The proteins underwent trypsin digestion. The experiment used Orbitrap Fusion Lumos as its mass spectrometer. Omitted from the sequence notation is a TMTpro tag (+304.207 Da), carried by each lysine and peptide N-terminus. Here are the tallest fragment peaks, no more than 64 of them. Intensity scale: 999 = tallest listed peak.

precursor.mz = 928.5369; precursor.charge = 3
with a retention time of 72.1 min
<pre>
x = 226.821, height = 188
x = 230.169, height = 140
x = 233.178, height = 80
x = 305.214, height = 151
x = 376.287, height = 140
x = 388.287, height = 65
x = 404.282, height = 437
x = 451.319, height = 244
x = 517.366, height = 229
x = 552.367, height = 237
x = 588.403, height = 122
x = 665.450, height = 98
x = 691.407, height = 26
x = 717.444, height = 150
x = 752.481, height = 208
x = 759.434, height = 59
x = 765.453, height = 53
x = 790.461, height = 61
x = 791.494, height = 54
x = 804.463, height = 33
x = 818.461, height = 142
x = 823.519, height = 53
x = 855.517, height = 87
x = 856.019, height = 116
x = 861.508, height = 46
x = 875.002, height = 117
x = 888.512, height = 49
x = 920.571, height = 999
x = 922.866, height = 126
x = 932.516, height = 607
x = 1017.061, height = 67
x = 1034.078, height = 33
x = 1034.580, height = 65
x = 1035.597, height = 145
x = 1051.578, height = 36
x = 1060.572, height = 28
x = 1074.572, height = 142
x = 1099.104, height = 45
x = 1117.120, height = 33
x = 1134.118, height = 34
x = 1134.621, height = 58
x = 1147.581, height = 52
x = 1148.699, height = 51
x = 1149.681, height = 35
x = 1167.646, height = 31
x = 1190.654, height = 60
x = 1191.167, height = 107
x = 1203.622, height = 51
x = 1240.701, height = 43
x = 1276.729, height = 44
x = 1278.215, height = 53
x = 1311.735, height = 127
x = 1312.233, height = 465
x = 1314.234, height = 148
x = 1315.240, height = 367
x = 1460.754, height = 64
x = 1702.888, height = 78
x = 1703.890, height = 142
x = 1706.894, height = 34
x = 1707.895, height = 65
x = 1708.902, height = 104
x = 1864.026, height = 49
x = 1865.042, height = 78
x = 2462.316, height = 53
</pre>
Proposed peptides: {"VLAEGNADEKLDPASLTK": 0.99}
Elemental formula: C104[13C]21H210N24[15N]6O39
Theoretical neutral mass: 2782.5898 Da
Error: -0.3 ppm
Backbone bonds with an ion: 15 of 17
Peaks accounted for: y1 at 451.319, y2 at 552.367, y3 at 665.450, y4 at 752.481, y5 at 823.519, y6 at 920.571, y7 at 1035.597, y10^2+ at 855.517, y14^2+ at 1034.078, y16^2+ at 1134.118, y17^2+ at 1190.654, b1 at 404.282, b2 at 517.366, b3 at 588.403, b4 at 717.444, b6 at 888.512, b8 at 1074.572, b9 at 1203.622, b10^2+ at 818.461, b11^2+ at 875.002, b12 at 1864.026, b12^2+ at 932.516, a1 at 376.287, p-NH3^3+ at 922.866, internal DEKL at 790.461, intact tag at 305.214, y10^2+ M+1 at 856.019, y14^2+ M+1 at 1034.580, y16^2+ M+1 at 1134.621, b12 M+1 at 1865.042